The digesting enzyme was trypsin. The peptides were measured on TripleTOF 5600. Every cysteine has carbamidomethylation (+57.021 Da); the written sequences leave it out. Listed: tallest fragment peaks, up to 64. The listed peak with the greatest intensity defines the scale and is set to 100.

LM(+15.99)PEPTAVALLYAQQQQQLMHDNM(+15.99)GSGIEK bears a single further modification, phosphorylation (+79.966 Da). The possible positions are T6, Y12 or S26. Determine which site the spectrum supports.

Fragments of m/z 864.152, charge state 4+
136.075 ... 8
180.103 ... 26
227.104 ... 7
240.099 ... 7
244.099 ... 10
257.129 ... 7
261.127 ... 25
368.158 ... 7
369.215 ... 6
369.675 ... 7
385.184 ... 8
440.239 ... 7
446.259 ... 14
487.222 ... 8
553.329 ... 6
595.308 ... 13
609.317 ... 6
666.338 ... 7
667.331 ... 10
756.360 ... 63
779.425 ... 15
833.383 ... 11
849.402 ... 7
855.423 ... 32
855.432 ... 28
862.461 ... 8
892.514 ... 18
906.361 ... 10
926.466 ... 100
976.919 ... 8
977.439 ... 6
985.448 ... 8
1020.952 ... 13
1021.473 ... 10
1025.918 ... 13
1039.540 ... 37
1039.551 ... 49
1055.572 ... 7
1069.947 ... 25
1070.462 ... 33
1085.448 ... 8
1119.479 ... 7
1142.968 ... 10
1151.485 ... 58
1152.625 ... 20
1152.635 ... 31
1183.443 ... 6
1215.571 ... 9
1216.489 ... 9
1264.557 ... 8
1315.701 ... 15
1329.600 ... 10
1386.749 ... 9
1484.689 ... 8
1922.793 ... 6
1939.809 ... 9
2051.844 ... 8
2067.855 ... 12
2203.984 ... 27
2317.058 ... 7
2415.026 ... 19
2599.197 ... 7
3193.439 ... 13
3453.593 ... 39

The site that agrees with y18(2+) at 1069.947, b12 at 1315.701 and y17 at 2067.855 is S26 and not Y12. Checked against b7 at 756.360, b9 at 926.466 and y19(2+) at 1151.485: S26 fits, no fit for T6. Modified at S26: LM(+15.99)PEPTAVALLYAQQQQQLMHDNM(+15.99)GS(+79.97)GIEK.

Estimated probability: 0.99
Peak assignments: {"136.075": "immonium Y", "227.104": "int(PE)", "261.127": "b2", "369.215": "int(PTAV)", "385.184": "int(QQQ)", "446.259": "y4", "487.222": "b4", "595.308": "int(PEPTAV)", "756.360": "b7", "833.383": "y8-98", "855.432": "b8", "862.461": "b9-64", "906.361": "y15(2+)", "926.466": "b9", "985.448": "y17-98(2+)", "1020.952": "y18-98(2+)", "1025.918": "y17-17(2+)", "1039.551": "b10", "1069.947": "y18(2+)", "1085.448": "y10-98", "1119.479": "y19-64(2+)", "1142.968": "y19-17(2+)", "1151.485": "y19(2+)", "1152.635": "b11", "1183.443": "y10", "1215.571": "y21-98(2+)", "1216.489": "y11-98", "1264.557": "y21(2+)", "1315.701": "b12", "1329.600": "y12-98", "1386.749": "b13", "1922.793": "y16-17", "1939.809": "y16", "2067.855": "y17", "2203.984": "y19-98", "2317.058": "y20-98", "2415.026": "y20", "2599.197": "y22", "3193.439": "y28", "3453.593": "precursor"}